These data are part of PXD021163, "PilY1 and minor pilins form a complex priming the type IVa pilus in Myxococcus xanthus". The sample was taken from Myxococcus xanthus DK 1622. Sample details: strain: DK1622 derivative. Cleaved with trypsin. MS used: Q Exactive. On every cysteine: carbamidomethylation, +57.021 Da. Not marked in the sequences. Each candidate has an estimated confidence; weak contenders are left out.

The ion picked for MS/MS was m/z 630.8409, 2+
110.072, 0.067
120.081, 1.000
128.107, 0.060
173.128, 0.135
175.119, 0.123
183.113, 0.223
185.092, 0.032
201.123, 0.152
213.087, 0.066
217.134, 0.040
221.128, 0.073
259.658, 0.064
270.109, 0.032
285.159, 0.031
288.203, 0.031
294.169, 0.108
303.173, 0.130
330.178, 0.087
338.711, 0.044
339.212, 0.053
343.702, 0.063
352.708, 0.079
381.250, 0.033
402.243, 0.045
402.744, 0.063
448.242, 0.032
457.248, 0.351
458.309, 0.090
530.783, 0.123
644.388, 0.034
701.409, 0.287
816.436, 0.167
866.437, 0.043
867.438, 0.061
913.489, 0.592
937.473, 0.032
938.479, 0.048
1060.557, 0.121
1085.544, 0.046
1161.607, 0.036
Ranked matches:
- VTFPDGWGLIR | confident
PTMs: none | Theoretical neutral mass: 1259.6663 Da | Precursor error: +0.8 ppm | Cleavages seen: 9 of 10 | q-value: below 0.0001
What each peak is: immonium F (120.08), y8 (913.49), y8++ (457.25), y6 (701.41), b2-H2O (183.11), y7 (816.44), b2 (201.12), a2 (173.13), y9++ (530.78), y1 (175.12), y9 (1060.56), y4 (458.31), b3-H2O (330.18), internal PD (213.09), y10 (1161.61), y5 (644.39), internal PDG (270.11), y8-H2O++ (448.24), internal PD-CO (185.09), y2 (288.20)